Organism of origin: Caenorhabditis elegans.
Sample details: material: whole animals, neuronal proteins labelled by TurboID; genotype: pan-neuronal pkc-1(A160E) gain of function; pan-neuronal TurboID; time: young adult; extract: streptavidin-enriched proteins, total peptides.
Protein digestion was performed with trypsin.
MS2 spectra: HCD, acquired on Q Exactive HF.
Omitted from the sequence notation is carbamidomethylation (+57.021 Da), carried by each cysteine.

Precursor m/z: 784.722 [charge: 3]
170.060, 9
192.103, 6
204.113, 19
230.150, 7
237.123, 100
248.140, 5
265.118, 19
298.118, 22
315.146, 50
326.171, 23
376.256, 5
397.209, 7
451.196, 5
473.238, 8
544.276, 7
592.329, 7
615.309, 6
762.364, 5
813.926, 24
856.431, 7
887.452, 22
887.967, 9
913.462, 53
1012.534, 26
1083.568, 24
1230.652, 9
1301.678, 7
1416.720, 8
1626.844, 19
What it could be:
* TYWQFPLDAFAVGTYSETKK (confidence 0.99)
Modified residues: none
Formula: C112H158N24O32
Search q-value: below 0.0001
From protein: Aspartic protease 1 (asp-1, G5EEI4)
Protein positions: 253-272
Species: Caenorhabditis elegans
Marked peaks:
230.150  internal TK
237.123  a2
265.118  b2
315.146  internal WQ
326.171  internal PLD
376.256  y3
397.209  internal PLDA
451.196  b3
473.238  internal FPLD
544.276  internal PLDAF
592.329  y5
813.926  y15(2+)
856.431  y7
887.452  y16(2+)
913.462  y8
1012.534  y9
1083.568  y10
1230.652  y11
1301.678  y12
1416.720  y13
1626.844  y15